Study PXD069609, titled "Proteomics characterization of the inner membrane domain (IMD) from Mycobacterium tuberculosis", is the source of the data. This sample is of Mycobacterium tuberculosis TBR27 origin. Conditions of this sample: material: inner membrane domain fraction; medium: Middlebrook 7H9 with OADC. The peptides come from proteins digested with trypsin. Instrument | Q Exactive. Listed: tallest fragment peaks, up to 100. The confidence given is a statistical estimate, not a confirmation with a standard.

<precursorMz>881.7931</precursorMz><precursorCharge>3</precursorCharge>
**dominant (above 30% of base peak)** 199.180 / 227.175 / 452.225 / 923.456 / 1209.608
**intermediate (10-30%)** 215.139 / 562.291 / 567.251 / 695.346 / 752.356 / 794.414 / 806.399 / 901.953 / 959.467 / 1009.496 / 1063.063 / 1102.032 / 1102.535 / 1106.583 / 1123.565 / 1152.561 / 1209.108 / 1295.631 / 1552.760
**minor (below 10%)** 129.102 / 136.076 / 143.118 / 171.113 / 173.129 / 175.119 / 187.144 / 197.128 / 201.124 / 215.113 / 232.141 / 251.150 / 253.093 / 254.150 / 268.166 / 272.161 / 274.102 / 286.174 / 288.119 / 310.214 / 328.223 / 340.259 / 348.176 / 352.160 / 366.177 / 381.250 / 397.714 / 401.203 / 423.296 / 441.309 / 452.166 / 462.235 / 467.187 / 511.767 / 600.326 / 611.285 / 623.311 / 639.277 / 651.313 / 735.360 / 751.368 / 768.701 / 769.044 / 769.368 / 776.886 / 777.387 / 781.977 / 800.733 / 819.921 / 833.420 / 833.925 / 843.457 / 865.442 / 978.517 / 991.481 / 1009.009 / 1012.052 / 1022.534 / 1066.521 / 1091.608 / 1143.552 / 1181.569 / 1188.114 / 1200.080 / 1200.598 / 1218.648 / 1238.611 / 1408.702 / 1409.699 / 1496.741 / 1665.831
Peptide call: LILTADVDHLGSIGDTVEVKDGYGR - almost certain, 99%
Chemical formula: C115H187N31O40 | Order not shown by the fragments: G11-S12, G22-Y23
Peak identities:
- a_2+, 199.180
- b_2+, 227.175
- y_4+, 452.225
- y_23++ M+1, 1209.608
- y_8+, 923.456
- y_5+, 567.251
- y_6+, 695.346
- y_15+, 1552.760
- y_22++, 1152.561
- y_7+, 794.414
- y_23++, 1209.108
- y_12+, 1295.631
- y_17++, 901.953
- y_21++ M+1, 1102.535
- y_10+, 1123.565
- y_23+++, 806.399
- y_21++, 1102.032
- internal LT, 215.139
- y_10++, 562.291
- y_18++, 959.467
- y_7-NH3+, 777.387
- y_16++ M+1, 833.925
- y_15++, 776.886
- y_20++, 1066.521
- b_3+, 340.259
- y_19++, 1009.009
- y_16++, 833.420
- y_9+, 1022.534
- y_23-NH3++, 1200.598
- y_16+, 1665.831
- y_1+, 175.119
- y_22-H2O++, 1143.552
- internal DH, 253.093
- internal LTAD, 401.203
- y_23-H2O++, 1200.080
- internal HL, 251.150
- y_13+ M+1, 1409.699
- y_11+, 1238.611
- internal ILT-H2O, 310.214
- y_7++, 397.714
- y_9++, 511.767
- immonium Y, 136.076
- y_13+, 1408.702
- internal LTA-H2O, 268.166
- b_10+, 1091.608
- y_22+++, 768.701
- y_8++, 462.235
- internal LT-CO, 187.144
- internal DVDH, 467.187
- b_9+, 978.517
- internal DHL, 366.177
- internal ILT, 328.223
- internal SI-CO, 173.129
- internal LG-CO, 143.118
- internal GDT, 274.102
- internal SI, 201.124
- internal VDH, 352.160
- y_11-NH3++, 611.285
- b_4-H2O+, 423.296
- internal LT-H2O, 197.128
- internal TAD, 288.119
- internal LG, 171.113
- b_4+, 441.309
- y_6++, 348.176
- internal LTA, 286.174
- y_2-NH3+, 215.113
- y_2+, 232.141